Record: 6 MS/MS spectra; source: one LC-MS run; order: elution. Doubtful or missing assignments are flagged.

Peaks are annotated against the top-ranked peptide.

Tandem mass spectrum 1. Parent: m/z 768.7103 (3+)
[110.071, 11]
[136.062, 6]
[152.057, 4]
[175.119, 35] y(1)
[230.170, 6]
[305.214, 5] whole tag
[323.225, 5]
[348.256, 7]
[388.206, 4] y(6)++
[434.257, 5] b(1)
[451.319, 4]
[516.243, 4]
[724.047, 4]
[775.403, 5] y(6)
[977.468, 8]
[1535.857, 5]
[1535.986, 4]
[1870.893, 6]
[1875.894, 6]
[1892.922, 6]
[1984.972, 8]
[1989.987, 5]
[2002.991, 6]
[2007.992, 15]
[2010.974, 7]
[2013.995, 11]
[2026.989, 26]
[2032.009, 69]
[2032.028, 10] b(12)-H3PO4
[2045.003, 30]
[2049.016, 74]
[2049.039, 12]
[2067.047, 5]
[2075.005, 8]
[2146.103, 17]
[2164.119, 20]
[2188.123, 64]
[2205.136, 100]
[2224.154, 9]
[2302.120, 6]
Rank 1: [TMTpro]-EYS[Phospho]K[TMTpro]SMDESRLDR
Est. probability: 35%
Next best: [TMTpro]-EYSK[TMTpro]S[Phospho]MDESRLDR (35%); [TMTpro]-EY[Phospho]SK[TMTpro]SMDESRLDR (20%)
The fragments leave the site open.
Source protein: Ras/Rap GTPase-activating protein SynGAP (Syngap1, Q9QUH6)

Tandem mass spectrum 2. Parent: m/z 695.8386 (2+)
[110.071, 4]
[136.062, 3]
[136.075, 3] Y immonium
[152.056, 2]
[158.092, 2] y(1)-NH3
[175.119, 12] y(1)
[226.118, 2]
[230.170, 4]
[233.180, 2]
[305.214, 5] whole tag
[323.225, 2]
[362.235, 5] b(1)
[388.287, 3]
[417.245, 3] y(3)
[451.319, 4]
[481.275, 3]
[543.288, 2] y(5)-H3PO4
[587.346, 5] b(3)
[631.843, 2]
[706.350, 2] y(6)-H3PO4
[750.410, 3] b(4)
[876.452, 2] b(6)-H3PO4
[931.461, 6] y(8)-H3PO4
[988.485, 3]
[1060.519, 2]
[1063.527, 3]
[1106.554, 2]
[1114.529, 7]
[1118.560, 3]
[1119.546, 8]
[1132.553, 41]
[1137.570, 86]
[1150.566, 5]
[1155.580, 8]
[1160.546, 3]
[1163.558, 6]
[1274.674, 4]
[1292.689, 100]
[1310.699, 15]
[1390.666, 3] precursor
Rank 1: [TMTpro]-GPQYGS[Phospho]LER
Est. probability: 90%
Intensity explained: 14% | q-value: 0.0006 | Source protein: Protein kinase C and casein kinase substrate in neurons protein 1 (Pacsin1, Q9Z0W5)

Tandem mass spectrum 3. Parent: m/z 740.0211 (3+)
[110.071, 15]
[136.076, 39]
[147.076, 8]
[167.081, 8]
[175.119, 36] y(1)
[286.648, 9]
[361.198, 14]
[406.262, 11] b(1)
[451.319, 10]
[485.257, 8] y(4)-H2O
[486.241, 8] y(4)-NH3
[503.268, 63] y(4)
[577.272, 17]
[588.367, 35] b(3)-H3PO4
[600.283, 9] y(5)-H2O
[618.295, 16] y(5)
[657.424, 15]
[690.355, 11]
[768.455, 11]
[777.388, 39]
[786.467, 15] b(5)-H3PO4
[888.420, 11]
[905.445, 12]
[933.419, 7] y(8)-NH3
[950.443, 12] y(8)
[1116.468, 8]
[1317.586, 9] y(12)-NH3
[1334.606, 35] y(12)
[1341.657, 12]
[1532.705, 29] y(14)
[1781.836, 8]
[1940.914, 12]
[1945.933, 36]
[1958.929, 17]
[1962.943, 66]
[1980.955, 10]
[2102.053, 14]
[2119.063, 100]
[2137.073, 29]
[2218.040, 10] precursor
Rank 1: [TMTpro]-TLS[Phospho]PTPSAEGFQDGRDR
Est. probability: 85%
Intensity explained: 36% | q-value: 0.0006 | Source protein: Actin-binding LIM protein 1 (Ablim1, A0A8I5Y6A1)

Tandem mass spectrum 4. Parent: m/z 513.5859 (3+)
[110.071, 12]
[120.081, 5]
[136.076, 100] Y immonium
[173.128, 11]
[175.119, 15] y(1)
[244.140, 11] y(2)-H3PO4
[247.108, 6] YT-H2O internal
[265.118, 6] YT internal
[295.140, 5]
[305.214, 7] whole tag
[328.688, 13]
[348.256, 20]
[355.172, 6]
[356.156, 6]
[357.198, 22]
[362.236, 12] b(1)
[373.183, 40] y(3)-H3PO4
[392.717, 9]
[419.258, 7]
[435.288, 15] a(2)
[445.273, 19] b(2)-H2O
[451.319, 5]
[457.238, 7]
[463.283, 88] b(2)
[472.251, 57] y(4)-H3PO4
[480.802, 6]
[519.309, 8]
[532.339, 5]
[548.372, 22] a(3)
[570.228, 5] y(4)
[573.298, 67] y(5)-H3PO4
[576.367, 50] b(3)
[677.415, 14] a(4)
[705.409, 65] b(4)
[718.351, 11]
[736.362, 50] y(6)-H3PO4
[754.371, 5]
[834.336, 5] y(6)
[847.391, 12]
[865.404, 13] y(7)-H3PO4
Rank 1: [TMTpro]-GTIEYTVES[Phospho]R
Est. probability: 99%
Intensity explained: 79% | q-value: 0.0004 | Source protein: Oxidation resistance protein 1 (Oxr1, Q4V8B0)

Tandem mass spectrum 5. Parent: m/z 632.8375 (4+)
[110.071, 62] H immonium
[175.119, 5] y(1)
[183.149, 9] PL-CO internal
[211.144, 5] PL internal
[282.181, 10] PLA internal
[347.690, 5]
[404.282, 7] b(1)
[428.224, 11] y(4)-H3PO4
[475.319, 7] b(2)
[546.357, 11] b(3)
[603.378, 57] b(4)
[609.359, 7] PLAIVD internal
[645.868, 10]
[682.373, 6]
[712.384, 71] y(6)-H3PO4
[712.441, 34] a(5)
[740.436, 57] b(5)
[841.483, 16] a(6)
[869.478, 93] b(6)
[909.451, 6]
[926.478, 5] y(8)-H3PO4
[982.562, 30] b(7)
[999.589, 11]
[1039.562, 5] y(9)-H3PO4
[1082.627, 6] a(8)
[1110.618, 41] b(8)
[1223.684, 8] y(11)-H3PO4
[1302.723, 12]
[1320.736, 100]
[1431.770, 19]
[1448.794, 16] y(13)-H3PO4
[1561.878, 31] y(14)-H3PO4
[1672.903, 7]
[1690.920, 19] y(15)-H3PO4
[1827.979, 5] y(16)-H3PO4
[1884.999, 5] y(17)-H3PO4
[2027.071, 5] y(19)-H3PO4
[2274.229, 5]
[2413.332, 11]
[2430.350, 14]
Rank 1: [TMTpro]-VAAGHELQPLAIVDQRPS[Phospho]SR
Est. probability: 50%
Next best: [TMTpro]-VAAGHELQPLAIVDQRPSS[Phospho]R (45%)
The fragments leave the site open.
Source protein: Gap junction alpha-1 protein (Gja1, P08050)

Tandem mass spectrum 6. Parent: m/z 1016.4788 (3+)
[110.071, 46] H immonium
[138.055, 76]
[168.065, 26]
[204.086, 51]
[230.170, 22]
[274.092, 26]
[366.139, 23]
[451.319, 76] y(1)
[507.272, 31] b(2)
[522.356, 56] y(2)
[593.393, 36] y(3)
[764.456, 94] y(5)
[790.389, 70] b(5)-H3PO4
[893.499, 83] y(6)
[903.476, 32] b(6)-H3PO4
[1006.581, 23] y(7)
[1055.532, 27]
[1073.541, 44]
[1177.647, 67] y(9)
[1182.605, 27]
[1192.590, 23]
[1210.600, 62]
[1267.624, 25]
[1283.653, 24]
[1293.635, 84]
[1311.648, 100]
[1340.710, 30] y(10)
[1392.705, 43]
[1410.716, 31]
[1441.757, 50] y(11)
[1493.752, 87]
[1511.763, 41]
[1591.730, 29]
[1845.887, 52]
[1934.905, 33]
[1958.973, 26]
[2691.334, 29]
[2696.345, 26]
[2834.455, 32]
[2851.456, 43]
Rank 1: [TMTpro]-SDVS[Phospho]DIS[Phospho]THTVTYGNIEGNAAK[TMTpro]
Est. probability: 55%
Next best: [TMTpro]-SDVS[Phospho]DIST[Phospho]HTVTYGNIEGNAAK[TMTpro] (35%); [TMTpro]-SDVS[Phospho]DISTHT[Phospho]VTYGNIEGNAAK[TMTpro] (10%)
The fragments leave the site open.
Source protein: Glutamate receptor ionotropic, NMDA 2B (Grin2b, Q00960)

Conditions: Species sampled: Rattus norvegicus. Conditions of this sample: material: hippocampus; time: aged (70 weeks old at start); extract: phosphopeptide enrichment; tmt mix: ethanol gavage and water gavage rats; fraction: 4. Digestion protease: trypsin. Spectrometer: Q Exactive HF.